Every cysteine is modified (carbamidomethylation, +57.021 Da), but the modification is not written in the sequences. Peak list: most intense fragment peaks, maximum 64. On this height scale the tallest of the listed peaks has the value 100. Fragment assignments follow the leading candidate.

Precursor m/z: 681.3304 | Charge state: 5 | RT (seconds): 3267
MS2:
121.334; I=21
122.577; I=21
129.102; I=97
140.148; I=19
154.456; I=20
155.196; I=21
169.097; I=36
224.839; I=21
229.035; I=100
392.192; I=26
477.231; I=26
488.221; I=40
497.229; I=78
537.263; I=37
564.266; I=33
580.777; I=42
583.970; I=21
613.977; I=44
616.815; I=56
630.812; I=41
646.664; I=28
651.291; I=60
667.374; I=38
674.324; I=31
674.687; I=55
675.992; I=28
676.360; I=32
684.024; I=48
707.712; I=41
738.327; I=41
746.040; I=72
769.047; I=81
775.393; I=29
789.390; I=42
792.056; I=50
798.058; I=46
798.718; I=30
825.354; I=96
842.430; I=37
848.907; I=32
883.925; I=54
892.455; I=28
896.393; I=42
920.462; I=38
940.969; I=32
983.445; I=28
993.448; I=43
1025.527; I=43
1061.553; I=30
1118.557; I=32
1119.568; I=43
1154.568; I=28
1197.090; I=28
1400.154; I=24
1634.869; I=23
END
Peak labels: 169.097 = int. AP, 477.231 = y4, 488.221 = y10-H2O++, 497.229 = y10++, 537.263 = b9++, 564.266 = y5, 580.777 = b10++, 613.977 = b17+++, 651.291 = y6, 684.024 = b19+++, 707.712 = b20+++, 738.327 = y7, 746.040 = b21+++, 825.354 = y8, 842.430 = b15++, 896.393 = y9, 920.462 = b17++, 993.448 = y10, 1025.527 = b19++, 1118.557 = b21++, 1197.090 = b23-NH3++
Top hit: KRFPEAPSCSVSISHVGPIADSSPASSSSKSQD
P(correct): 0.90
PTMs: only the fixed ones
Calculated monoisotopic mass: 3401.6158 Da
Intensity explained: 43%
Bond coverage: 14 of 32
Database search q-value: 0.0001
Order not fixed by the main ion series: K1-C9, V11-H15, V16-G17, P18-I19, K30-D33

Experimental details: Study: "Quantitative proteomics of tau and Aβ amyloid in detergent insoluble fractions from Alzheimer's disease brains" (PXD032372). Species of origin: Homo sapiens. Recorded for this sample: material: frontal cortex; clinical group: Alzheimer's disease. The proteins had been digested by Lys-N. MS2 spectra: HCD, acquired on Orbitrap Eclipse.